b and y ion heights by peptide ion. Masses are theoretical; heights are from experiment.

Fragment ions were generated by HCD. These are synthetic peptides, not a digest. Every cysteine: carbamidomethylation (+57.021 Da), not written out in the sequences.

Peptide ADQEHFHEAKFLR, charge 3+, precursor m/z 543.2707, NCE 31
175.1190,2502 [y1]
187.0713,4478 [b2]
282.1868,515 [y4(2+)]
288.2030,934 [y2]
315.1299,1718 [b3]
317.7054,2678 [y5(2+)]
382.2267,1172 [y6(2+)]
433.1830,2108 [b7(2+)]
435.2714,5630 [y3]
444.1725,642 [b4]
450.7561,4048 [y7(2+)]
497.7043,2791 [b8(2+)]
524.2903,5679 [y8(2+)]
533.2228,1294 [b9(2+)]
563.3664,4175 [y4]
581.2314,1323 [b5]
592.8198,10000 [y9(2+)]
597.2703,631 [b10(2+)]
634.4035,6196 [y5]
657.3411,6113 [y10(2+)]
670.8046,283 [b11(2+)]
721.3704,4277 [y11(2+)]
727.3466,395 [b12(2+)]
728.2998,1006 [b6]
763.4461,4546 [y6]
778.8839,6079 [y12(2+)]
865.3588,1067 [b7]
900.5050,3286 [y7]
994.4013,839 [b8]
1047.5735,1368 [y8]
1065.4385,338 [b9]
1184.6323,190 [y9]

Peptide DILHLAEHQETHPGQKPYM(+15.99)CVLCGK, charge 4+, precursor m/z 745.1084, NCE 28
147.1128,2446 [y1]
204.1343,1968 [y2]
229.1183,3503 [b2]
364.1649,2444 [y3]
477.2490,1148 [y4]
479.2613,3193 [b4]
529.2749,1349 [b9(2+)]
572.2534,2659 [y9(2+)]
592.3453,1674 [b5]
593.7962,1174 [b10(2+)]
612.3113,1501 [b16(3+)]
712.8495,4380 [b12(2+)]
736.3480,6206 [y6]
772.3504,1188 [y19(3+)]
777.3673,10000 [y13(2+)]
796.0294,5493 [y20(3+)]
801.3721,861 [b20(3+)]
833.7241,4004 [y21(3+)]
834.3948,7188 [b21(3+)]
879.4104,4075 [y22(3+)]
917.1051,1346 [y23(3+)]
960.9419,1593 [y16(2+)]
1143.4995,2693 [y9]
1186.5851,1780 [b10]

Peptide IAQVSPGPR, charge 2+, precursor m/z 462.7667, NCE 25
175.1190,80 [y1]
185.1284,5186 [b2]
213.6266,2059 [y4(2+)]
257.1426,1134 [y5(2+)]
272.1717,206 [y2]
306.6768,27 [y6(2+)]
313.1870,6997 [b3]
329.1932,583 [y3]
370.7061,5327 [y7(2+)]
406.2247,1940 [y8(2+)]
412.2554,1395 [b4]
426.2459,6548 [y4]
499.2875,615 [b5]
513.2780,10000 [y5]
596.3402,34 [b6]
612.3464,7988 [y6]
653.3617,18 [b7]
740.4050,5396 [y7]
811.4421,2998 [y8]

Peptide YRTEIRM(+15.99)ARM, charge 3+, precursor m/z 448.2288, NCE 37
150.0583,4370 [y1]
275.6346,371 [b4(2+)]
320.1717,1583 [b2]
377.1966,2952 [y3]
397.2122,967 [y6(2+)]
410.2272,1536 [b6(2+)]
421.2194,3052 [b3]
550.2620,10000 [b4]
663.3461,1406 [b5]
819.4471,1031 [b6]

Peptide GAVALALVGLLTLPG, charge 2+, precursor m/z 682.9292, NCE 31
173.0921,10000 [y2]
228.1343,1117 [b3]
286.1761,850 [y3]
299.1714,1133 [b4]
412.2554,806 [b5]
483.2926,1270 [b6]
596.3766,1538 [b7]
695.4450,1035 [b8]
752.4665,792 [b9]
865.5505,865 [b10]

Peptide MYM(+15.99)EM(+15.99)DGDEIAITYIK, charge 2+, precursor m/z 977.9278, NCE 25
147.1128,828 [y1]
260.1969,1770 [y2]
295.1111,963 [b2]
423.2602,3289 [y3]
442.1465,1874 [b3]
524.3079,10000 [y4]
571.1891,1361 [b4]
637.3920,3074 [y5]
708.4291,5747 [y6]
718.2245,1238 [b5]
821.5131,1051 [y7]
830.8759,8247 [y14(2+)]
833.2514,1339 [b6]
912.4075,1188 [y15(2+)]
1122.6041,3633 [y10]
1247.4265,1569 [b10]
1384.6665,1479 [y12]

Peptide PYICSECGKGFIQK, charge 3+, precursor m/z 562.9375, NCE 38
147.1128,10000 [y1]
261.1234,8652 [b2]
275.1714,7729 [y2]
374.2074,1434 [b3]
388.2554,881 [y3]
592.3453,3101 [y5]
657.3025,2610 [y11(2+)]
720.4403,1027 [y6]
777.4617,1309 [y7]
937.4924,1387 [y8]
1066.5350,709 [y9]
1153.5670,1697 [y10]
1313.5977,1288 [y11]

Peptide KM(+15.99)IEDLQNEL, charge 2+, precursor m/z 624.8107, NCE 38
132.1019,1991 [y1]
276.1376,1670 [b2]
375.1874,255 [y3]
389.2217,1707 [b3]
494.7420,171 [b8(2+)]
518.2643,1920 [b4]
633.2913,10000 [b5]
746.3753,4172 [b6]
874.4339,1665 [b7]
988.4768,602 [b8]

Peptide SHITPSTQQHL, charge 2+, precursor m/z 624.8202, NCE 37
225.0982,10000 [b2]
269.1608,1703 [y2]
338.1823,2637 [b3]
397.2194,328 [y3]
405.7089,80 [y7(2+)]
439.2299,757 [b4]
525.2780,133 [y4]
536.2827,40 [b5]
559.2729,93 [b10(2+)]
581.3042,48 [y10(2+)]
623.3148,75 [b6]
626.3256,359 [y5]
713.3577,390 [y6]
724.3624,50 [b7]
810.4105,1927 [y7]
852.4210,136 [b8]
911.4581,1143 [y8]
980.4796,203 [b9]
1024.5422,569 [y9]